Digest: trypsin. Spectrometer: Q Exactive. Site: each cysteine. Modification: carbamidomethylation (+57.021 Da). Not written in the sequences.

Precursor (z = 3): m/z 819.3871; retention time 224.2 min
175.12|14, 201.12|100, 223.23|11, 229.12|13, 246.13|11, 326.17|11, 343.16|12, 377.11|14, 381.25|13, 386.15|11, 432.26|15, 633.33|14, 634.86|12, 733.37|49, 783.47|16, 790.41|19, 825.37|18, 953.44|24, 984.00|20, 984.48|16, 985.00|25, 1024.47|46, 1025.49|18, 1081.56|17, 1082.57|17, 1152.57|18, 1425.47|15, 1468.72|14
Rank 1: DLNM[Oxidation]DCIIAEIKAQYDDVASR, 0.99
PTMs: oxidation on M4
Formula: C102H166N28O38S2
Precursor mass error: +1.4 ppm
Matched intensity: 61%
Bonds covered: 11 of 20
Neutral mass: 2455.139 Da
Order taken from the database: D1-L2, D5-I8, A9-E10, Y15-D17, V18-S20
Peak identities:
ion	m/z
y1+	175.12
y4+	432.26
y7+	825.37
y8+	953.44
y9+	1024.47
y10+	1152.57
y11++	633.33
y13++	733.37
y17++	984.00
b2+	229.12
b3+	343.16
a2+	201.12
int(NM[Oxidation]D)	377.11